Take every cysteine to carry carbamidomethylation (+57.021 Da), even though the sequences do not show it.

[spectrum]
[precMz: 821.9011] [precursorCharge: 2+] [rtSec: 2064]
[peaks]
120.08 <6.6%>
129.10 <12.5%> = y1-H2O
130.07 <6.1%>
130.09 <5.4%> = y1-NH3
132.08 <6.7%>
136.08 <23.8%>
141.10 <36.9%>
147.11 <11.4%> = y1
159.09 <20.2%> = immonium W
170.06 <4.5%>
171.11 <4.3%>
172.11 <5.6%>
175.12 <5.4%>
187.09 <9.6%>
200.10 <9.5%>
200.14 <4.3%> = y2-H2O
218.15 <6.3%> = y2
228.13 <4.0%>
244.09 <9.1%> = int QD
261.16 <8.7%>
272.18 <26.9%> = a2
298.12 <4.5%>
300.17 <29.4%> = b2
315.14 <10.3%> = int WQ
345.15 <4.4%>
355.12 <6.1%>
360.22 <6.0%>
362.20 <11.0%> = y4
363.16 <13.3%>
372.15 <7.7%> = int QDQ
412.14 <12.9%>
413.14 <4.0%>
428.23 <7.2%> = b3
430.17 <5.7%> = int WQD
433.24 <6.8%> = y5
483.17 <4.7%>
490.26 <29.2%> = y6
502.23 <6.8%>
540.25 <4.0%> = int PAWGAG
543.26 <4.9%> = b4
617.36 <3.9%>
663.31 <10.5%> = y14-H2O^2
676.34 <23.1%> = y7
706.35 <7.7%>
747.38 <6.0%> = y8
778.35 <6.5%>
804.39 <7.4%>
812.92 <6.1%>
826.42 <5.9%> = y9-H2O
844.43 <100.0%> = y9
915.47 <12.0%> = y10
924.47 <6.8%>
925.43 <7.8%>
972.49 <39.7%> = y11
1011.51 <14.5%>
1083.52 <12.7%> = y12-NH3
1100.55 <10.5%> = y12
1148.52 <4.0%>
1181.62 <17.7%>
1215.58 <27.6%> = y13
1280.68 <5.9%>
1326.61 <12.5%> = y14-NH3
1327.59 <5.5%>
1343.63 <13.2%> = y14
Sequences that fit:
1) LWQDQGAPAWGAGSAK, probability 99%
PTMs: none
Chemical formula: C74H107N21O22
Share of listed intensity explained: 63%
Backbone bonds with an ion: 13 of 15
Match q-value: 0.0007
Precursor neutral mass: 1641.788 Da

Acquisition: Protease for the digest: trypsin. Run on Q Exactive HF, fragmented with HCD.